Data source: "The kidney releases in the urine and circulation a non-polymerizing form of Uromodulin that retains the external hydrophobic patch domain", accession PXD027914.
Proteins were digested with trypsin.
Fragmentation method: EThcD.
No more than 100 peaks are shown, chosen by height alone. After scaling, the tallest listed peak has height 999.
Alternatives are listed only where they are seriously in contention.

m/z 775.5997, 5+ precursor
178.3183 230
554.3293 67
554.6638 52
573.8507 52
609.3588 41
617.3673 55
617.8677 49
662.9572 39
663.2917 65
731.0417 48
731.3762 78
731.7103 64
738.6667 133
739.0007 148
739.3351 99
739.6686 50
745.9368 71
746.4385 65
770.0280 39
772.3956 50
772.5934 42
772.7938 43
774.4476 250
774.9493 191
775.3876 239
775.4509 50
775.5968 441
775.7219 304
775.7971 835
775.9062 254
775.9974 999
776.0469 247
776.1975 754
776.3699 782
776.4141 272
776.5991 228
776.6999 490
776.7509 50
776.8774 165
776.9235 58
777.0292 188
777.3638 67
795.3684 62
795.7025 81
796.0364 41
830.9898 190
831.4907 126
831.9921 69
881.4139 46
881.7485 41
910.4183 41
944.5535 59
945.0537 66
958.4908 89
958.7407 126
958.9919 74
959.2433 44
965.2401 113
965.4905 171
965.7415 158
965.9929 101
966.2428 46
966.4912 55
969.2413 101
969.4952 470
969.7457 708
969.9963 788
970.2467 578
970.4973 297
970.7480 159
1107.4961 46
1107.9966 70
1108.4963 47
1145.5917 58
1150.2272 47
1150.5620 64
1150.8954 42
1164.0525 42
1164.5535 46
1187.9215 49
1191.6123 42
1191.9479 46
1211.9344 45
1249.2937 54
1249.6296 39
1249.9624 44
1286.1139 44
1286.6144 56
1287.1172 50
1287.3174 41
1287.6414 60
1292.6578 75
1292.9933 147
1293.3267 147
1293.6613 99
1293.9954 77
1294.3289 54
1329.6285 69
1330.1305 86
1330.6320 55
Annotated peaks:
573.8507	y11++
617.3673	y12++ +S
745.9368	y15++ +GIS
830.9898	y17++ +LG
554.3293	y17+++
944.5535	y20++ +GGI
609.3588	z12++
662.9572	b18+++
1107.4961	b21++ +GGI
738.6667	b21+++
795.3684	b23+++ +LG
1329.6285	c26++
775.5968	p^5
969.2413	p++++
554.6638	y17+++ isotope
617.8677	y12++ isotope
663.2917	b18+++ isotope
739.0007	b21+++ isotope
739.3351	b21+++ 2nd isotope
739.6686	b21+++ 3rd isotope
746.4385	y15++ isotope
775.7971	p^5 isotope
775.9974	p^5 2nd isotope
776.1975	p^5 3rd isotope
795.7025	b23+++ isotope
796.0364	b23+++ 2nd isotope
831.4907	y17++ isotope
831.9921	y17++ 2nd isotope
945.0537	y20++ isotope
1107.9966	b21++ isotope
1108.4963	b21++ 2nd isotope
1330.1305	c26++ isotope
1330.6320	c26++ 2nd isotope
Putative peptide: GTEHRDEMTPEGFLSNNAGGILGGISSGQPIVAHLALK
Reliability: 90%
Chemical formula: C167H269N49O55S | Monoisotopic mass: 3872.9479 Da | Share of listed intensity explained: 34% | Backbone bonds with an ion: 5 of 37 | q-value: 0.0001 | Neutral mass: 3872.962 Da | Residues the ladder does not order: G1-A18, G19-I21, L22-G23, G24-S26, G28-K38